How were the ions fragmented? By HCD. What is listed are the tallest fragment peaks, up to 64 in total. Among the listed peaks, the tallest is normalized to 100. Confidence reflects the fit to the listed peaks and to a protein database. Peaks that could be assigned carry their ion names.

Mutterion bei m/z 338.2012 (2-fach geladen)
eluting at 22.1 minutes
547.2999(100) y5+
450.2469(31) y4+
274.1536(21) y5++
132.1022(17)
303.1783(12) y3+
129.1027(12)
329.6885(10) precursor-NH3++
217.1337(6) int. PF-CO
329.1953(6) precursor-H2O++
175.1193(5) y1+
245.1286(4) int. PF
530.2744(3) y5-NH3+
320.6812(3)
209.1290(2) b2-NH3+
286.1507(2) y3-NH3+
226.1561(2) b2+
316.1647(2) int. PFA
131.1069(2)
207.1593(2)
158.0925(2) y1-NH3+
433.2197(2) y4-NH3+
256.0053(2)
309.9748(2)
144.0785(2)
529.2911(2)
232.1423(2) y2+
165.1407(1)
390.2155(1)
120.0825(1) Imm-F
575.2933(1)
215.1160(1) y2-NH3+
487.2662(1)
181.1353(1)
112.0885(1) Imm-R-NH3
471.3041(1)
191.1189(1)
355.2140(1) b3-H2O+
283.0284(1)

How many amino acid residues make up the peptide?
Residues: 6.

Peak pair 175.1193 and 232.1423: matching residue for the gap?
A gap of 57.0230 fits glycine (G), residue mass 57.0215.

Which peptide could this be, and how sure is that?
KPFAGR
How sure: near certain, 99%